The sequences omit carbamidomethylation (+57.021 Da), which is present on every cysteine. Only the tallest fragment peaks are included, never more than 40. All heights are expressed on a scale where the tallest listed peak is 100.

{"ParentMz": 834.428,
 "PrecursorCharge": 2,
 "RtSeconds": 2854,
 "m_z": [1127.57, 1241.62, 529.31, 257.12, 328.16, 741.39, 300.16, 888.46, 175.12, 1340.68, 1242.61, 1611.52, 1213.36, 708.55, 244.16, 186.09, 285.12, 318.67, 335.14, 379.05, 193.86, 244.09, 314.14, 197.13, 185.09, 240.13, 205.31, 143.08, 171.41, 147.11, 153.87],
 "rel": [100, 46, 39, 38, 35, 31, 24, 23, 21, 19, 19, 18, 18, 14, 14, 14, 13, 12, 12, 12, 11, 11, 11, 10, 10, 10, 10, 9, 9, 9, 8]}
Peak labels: y11+ = 1127.57, y12+ = 1241.62, y5+ = 529.31, b3+ = 257.12, b4+ = 328.16, y7+ = 741.39, a4+ = 300.16, y8+ = 888.46, y1+ = 175.12, y13+ = 1340.68, int AN = 186.09, int PAA = 240.13, b2+ = 143.08
Peptide candidates:
#1 AANAVNPAAFPDSIGPR: secure, 99%
Modified residues: none
Formula: C73H114N22O23
Calculated mass: 1666.8427 Da
Matched intensity: 65%
Backbone bonds with an ion: 9 of 16
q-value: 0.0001
Protein match: Transgelin (MMYC01_202446, A0A175WAJ1)
Position in protein: 126-142
Observed mass: 1666.841 Da
Residues whose order the peaks leave open: P7-A9, P11-D12, S13-P16

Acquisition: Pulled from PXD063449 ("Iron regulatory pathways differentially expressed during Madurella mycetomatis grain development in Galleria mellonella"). The material is from Madurella mycetomatis. Recorded for this sample: strain: MM55; material: mycelia; treatment: iron limitation; time: 7 days; medium: iron-deplete yeast nitrogen base with glucose and glutamine, pH 6.5; extract: SDS lysate, FASP tryptic digest. Cleavage enzyme: trypsin. Acquisition details: instrument Q Exactive, fragmentation HCD.